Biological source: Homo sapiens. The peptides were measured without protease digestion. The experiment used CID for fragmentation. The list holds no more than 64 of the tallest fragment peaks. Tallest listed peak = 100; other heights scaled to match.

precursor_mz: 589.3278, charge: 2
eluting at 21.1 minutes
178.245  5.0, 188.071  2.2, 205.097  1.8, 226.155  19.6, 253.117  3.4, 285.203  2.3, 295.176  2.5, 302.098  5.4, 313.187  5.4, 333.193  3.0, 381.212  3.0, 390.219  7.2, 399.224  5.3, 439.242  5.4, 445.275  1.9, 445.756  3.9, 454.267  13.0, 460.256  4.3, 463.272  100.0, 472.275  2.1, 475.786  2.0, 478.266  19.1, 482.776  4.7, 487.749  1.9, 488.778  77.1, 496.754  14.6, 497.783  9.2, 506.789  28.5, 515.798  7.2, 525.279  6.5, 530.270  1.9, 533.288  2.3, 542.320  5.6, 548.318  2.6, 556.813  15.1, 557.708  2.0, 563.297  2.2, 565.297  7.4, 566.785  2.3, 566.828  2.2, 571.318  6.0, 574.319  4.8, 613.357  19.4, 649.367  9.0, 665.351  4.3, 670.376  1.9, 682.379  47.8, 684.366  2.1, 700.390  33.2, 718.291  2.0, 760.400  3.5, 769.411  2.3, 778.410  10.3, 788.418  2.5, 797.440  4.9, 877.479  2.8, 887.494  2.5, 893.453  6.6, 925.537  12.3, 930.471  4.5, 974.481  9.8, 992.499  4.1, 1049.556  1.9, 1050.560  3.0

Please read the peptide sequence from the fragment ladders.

The neutral mass is 1176.641 Da for the 2+ precursor at m/z 589.3278.

Take water plus a proton (19.018) as the start and read the y series from the C-terminus:
y2 253.117: +234.099 = possibly A + Y, or F + S, or H + P (order not shown)
y3 381.212: +128.095 = K
y4 478.266: +97.054 = P
y5 565.297: +87.031 = S
y 893.453: +328.156 = an unresolved gap
y 1049.556: +156.103 = R
Gap between the last y ion and the whole peptide (MH+): 128.09 = K

b series, reading in from the N-terminus, initial value a proton (1.007):
b2 285.203: +284.196 = possibly K + R (order not shown)
b4 542.320: +257.117 = possibly A + W, or E + Q (order not shown)
b5 613.357: +71.037 = A
b6 700.390: +87.033 = S
b7 797.440: +97.050 = P
b8 925.537: +128.097 = K
(MH+ - H2O) less the final b ion: 234.10 = possibly A + Y, or F + S, or H + P (order not shown)

These singly charged ions give only part of the sequence: KR[257.117 Da]ASPK[234.099 Da].

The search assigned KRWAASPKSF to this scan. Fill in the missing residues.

Gap 257.117 -> WA (257.116)
Gap 234.099 -> SF (234.100)
The peptide's calculated mass is 1176.640 Da.

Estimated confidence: high, 99%
Peaks accounted for:
m/z 226.16: PK internal
m/z 253.12: y2
m/z 285.20: b2
m/z 295.18: SPK-H2O internal
m/z 313.19: SPK internal
m/z 381.21: y3
m/z 390.22: b7-H2O^2
m/z 399.22: b7^2
m/z 454.27: b8-H2O^2
m/z 460.26: y4-H2O
m/z 463.27: b8^2
m/z 478.27: y4
m/z 497.78: b9-H2O^2
m/z 506.79: b9^2
m/z 525.28: y9^2
m/z 542.32: b4
m/z 565.30: y5
m/z 613.36: b5
m/z 682.38: b6-H2O
m/z 700.39: b6
m/z 797.44: b7
m/z 893.45: y8
m/z 925.54: b8
m/z 1049.56: y9
Likely also present: GEDVETSKKW [z=2] - y1 205.10, b3 302.10, y2 333.19, y4 548.32, y5 649.37, b7 718.29, y6 778.41, y7 877.48, b9 974.48, y8 992.50